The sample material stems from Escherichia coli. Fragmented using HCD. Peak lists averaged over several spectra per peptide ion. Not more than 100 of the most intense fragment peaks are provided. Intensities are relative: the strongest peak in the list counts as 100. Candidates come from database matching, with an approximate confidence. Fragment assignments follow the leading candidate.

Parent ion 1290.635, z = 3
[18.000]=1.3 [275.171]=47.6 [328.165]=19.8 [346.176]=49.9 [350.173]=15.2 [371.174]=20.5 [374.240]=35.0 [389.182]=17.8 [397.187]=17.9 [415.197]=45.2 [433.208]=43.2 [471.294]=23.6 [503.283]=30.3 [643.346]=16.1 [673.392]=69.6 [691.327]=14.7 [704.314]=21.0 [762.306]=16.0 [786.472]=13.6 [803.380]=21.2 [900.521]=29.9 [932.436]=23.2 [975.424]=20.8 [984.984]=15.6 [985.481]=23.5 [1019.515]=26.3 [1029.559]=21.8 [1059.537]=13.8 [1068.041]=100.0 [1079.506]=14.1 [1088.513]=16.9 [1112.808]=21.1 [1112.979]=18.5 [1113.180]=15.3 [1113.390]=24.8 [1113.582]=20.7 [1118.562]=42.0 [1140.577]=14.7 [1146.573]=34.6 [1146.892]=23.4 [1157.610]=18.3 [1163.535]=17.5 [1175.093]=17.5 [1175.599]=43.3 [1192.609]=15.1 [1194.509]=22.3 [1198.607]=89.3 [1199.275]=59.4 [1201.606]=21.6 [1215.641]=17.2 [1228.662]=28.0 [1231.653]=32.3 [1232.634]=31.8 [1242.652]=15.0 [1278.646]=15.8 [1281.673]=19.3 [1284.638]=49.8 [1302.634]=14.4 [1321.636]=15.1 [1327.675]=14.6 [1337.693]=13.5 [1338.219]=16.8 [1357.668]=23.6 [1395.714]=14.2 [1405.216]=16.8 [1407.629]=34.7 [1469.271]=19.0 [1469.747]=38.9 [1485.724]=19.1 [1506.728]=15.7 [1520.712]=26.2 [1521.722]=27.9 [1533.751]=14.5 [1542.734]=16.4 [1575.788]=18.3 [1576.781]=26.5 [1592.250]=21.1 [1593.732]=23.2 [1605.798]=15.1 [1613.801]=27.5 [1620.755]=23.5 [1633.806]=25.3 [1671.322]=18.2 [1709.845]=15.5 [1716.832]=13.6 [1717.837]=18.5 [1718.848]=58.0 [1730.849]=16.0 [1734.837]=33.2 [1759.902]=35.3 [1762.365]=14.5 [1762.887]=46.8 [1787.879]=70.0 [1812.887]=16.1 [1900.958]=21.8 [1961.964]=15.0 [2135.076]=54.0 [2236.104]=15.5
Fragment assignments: y3+ 275.171, b3-H2O+ 328.165, b3+ 346.176, int. PLC[Carbamidomethyl] 371.174, y4+ 374.240, b4-H2O+ 415.197, b4+ 433.208, y5+ 503.283, b6+ 643.346, y7+ 673.392, int. PLC[Carbamidomethyl]EFD 762.306, y8+ 786.472, b7+ 803.380, y9+ 900.521, b8+ 932.436, b17++ 985.481, y20++ 1019.515, y10+ 1029.559, y21-NH3++ 1059.537, y21++ 1068.041, b9+ 1079.506, y22++ 1118.562, y11-NH3+ 1140.577, y11+ 1157.610, y23++ 1175.093, y23++ M+1 1175.599, b10+ 1194.509, y12+ 1228.662, y24++ 1231.653, parent-H2O+++ 1284.638, b24++ 1321.636, y13+ 1357.668, y28++ 1469.747, y14+ 1485.724, b13+ 1521.722, b28-H2O++ 1533.751, b28++ 1542.734, y30-NH3++ 1605.798, b15-H2O+ 1717.837, y17+ 1730.849, y33++ 1762.887, y18+ 1787.879, y19+ 1900.958, y21+ 2135.076, y22+ 2236.104
Ranking: {"PFTSPLC[Carbamidomethyl]EFDN[Deamidated]VLLTPHIGGSTQEAQENIGLEVAGK": "99%"}
Calculated monoisotopic mass: 3868.8829 Da
Bonds covered: 26 of 35
Protein: D-3-phosphoglycerate dehydrogenase (serA, P0A9T0)
Position in protein: 276-311
Species: Escherichia coli